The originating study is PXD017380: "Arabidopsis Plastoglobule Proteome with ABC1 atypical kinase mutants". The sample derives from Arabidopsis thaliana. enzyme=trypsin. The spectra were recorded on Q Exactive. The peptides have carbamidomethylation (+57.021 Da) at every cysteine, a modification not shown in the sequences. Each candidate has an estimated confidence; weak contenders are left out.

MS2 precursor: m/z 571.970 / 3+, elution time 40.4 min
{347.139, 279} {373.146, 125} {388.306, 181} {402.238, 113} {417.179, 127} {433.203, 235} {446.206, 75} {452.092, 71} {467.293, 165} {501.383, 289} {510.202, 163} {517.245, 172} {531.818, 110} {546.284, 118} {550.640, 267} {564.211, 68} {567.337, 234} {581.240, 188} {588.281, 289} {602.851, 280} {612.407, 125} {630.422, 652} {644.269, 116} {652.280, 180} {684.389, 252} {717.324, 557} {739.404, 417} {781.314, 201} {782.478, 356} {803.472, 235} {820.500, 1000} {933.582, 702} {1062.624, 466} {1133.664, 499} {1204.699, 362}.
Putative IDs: {"M[+15.9949]AQYAAELW[+3.9949]ELLKK": 0.90}
Mods: oxidation on M1 and oxidation to kynurenine on W9; Formula: C78H124N18O23S; Intensity explained: 86%; Cleavages seen: 8 of 13; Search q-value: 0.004; Measured neutral mass: 1712.888 Da
Peak identities: 347.14 (b3) | 402.24 (y6-17^2) | 446.21 (b4-64) | 467.29 (y7^2) | 501.38 (y4) | 510.20 (b4) | 517.25 (b5-64) | 531.82 (y8^2) | 550.64 (p-64^3) | 564.21 (b5-17) | 567.34 (y9^2) | 581.24 (b5) | 588.28 (b6-64) | 602.85 (y10^2) | 612.41 (y5-18) | 630.42 (y5) | 652.28 (b6) | 684.39 (y11^2) | 717.32 (b7-64) | 739.40 (y12-18^2) | 781.31 (b7) | 803.47 (y6-17) | 820.50 (y6) | 933.58 (y7) | 1062.62 (y8) | 1133.66 (y9) | 1204.70 (y10)